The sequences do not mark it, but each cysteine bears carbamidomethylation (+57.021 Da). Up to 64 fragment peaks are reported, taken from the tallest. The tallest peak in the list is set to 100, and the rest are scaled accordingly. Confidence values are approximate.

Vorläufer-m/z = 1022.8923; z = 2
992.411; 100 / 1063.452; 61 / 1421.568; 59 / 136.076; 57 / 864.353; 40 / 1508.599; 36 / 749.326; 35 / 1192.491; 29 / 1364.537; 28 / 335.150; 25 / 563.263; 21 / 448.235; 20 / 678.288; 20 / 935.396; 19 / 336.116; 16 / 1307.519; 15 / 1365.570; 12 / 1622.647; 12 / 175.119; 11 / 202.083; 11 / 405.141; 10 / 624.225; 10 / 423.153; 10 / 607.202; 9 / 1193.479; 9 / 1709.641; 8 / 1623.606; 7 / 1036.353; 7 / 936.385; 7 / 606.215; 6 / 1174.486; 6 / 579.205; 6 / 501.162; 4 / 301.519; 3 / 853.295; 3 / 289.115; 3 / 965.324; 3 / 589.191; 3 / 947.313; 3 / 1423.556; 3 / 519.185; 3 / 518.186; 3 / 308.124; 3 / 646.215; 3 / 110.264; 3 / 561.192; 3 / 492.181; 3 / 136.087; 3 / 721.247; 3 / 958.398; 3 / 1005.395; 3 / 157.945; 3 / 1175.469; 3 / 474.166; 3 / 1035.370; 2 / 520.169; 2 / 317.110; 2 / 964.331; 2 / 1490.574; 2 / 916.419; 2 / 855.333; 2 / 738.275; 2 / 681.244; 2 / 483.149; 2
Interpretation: DGYSNSGGDEAGADADDICR, probability 99%
Mods: only the fixed ones; Calculated mass: 2043.7712 Da; Matched intensity: 89%; Bonds covered: 17 of 19; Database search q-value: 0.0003; Order not fixed by the main ion series: D1-Y3
Assignments: 992.41 is y9; 1063.45 is y10; 1421.57 is y14; 136.08 is immonium Y; 864.35 is y7; 1508.60 is y15; 749.33 is y6; 1192.49 is y11; 1364.54 is y13; 335.15 is y2; 563.26 is y4; 448.24 is y3; 678.29 is y5; 935.40 is y8; 336.12 is b3; 1307.52 is y12; 1622.65 is y16; 175.12 is y1; 202.08 is internal SN; 405.14 is b4-H2O; 624.23 is b6; 423.15 is b4; 607.20 is b6-NH3; 1709.64 is y17; 1036.35 is b11-NH3; 606.22 is b6-H2O; 1174.49 is y11-H2O; 853.30 is b9; 289.12 is internal SNS; 965.32 is b10-NH3; 519.19 is b5-H2O; 308.12 is a3; 721.25 is b8-NH3; 1175.47 is y11-NH3; 1035.37 is b11-H2O; 520.17 is b5-NH3; 317.11 is internal SGGD; 964.33 is b10-H2O; 1490.57 is y15-H2O; 855.33 is y17 2+; 738.28 is b8; 681.24 is b7

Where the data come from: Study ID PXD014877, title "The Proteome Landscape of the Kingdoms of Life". Sample conditions: organism: Gallus gallus; fraction: high-pH fraction 7. The digest was prepared with trypsin. Which instrument and fragmentation? Q Exactive and HCD.